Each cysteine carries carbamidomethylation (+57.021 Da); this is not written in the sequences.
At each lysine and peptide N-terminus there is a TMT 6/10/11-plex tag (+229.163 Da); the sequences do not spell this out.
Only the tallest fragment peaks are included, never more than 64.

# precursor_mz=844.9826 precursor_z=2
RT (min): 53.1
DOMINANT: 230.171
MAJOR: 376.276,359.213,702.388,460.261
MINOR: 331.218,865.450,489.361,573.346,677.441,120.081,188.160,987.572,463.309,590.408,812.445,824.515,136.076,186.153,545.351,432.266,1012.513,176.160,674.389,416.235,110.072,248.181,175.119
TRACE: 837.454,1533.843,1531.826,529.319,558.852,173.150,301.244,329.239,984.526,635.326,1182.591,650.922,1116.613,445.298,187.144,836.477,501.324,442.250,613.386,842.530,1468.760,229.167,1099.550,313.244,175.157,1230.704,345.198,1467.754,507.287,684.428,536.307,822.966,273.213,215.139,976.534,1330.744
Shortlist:
1. ETLEYFSTLK, 99%
Mods: only the fixed ones | Molecular formula: C73[13C]8H127N13[15N]2O23 | Matched intensity: 74% | Backbone bonds with an ion: 9 of 9 | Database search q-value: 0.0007 | Protein: Geranylgeranyl transferase type-2 subunit alpha (Rabggta, Q9JHK4) | Organism: Mus musculus | Precursor neutral mass: 1687.951 Da | Residues whose order the peaks leave open: none
Fragment assignments: 230.171 intact tag | 376.276 y1 | 359.213 b1 | 702.388 b4 | 460.261 b2 | 331.218 a1 | 865.450 b5 | 489.361 y2 | 573.346 b3 | 677.441 y4 | 120.081 F immonium | 987.572 y6 | 590.408 y3 | 824.515 y5 | 136.076 Y immonium | 545.351 a3 | 432.266 a2 | 1012.513 b6 | 674.389 a4 | 837.454 a5 | 984.526 a6 | 1182.591 b8-H2O | 1116.613 y7 | 187.144 int. TL-CO | 442.250 b2-H2O | 1099.550 b7 | 215.139 int. TL | 1330.744 y9

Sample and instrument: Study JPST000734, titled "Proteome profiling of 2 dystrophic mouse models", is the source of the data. The sample under study is from Mus musculus. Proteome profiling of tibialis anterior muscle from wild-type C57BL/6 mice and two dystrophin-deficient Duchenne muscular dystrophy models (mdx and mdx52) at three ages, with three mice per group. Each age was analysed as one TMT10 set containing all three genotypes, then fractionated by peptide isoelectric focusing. Conditions of this sample: strain: C57BL/6 background; material: tibialis anterior muscle; health: mixed: healthy and Duchenne muscular dystrophy models; time: 16 weeks of age; multiplexed genotypes: wild type, mdx, mdx52 (3 mice each); fraction: IEF fraction 47. The protease here was trypsin. Measured on Q Exactive (HCD).